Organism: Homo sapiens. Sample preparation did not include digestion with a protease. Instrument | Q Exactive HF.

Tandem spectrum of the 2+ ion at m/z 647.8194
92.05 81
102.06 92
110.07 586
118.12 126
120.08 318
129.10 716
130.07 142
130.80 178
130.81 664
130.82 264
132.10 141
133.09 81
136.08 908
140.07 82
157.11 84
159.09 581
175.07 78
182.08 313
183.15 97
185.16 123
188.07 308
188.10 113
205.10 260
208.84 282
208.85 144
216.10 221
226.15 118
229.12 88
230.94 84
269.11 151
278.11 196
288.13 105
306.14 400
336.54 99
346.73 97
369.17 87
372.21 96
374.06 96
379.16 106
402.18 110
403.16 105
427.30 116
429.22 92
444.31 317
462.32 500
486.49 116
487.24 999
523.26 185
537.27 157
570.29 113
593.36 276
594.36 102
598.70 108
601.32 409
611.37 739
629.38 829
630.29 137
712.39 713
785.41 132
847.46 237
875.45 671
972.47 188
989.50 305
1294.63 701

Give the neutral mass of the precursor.
Using (m/z − 1.00728) × 2, the mass is 1293.624 Da.

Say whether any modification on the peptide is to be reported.
No.

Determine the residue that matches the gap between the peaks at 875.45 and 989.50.
A difference of 114.05 is observed; it matches asparagine (N), residue mass 114.04.

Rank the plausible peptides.
#1 RGWSPKYNTW [0.99]

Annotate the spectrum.
136.08 Imm-Y; 159.09 Imm-W; 205.10 y1; 288.13 y2-H2O; 306.14 y2; 372.21 a3; 379.16 int YNT; 402.18 y3-H2O; 403.16 y3-NH3; 429.22 b7-H2O^2; 487.24 b4; 712.39 b6; 847.46 a7; 875.45 b7; 972.47 b8-NH3; 989.50 b8; 1294.63 prec

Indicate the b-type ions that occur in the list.
b4, b6, b7 and b8.

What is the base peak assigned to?
For m/z 487.24, the assignment is b4: the first 4 residues (RGWS), charge 1+.

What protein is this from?
E3 SUMO-protein ligase CBX4 (CBX4, O00257), residues 33 to 42.

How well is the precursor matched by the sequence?
The deviation from the calculated m/z of 647.8200 is -0.9 ppm.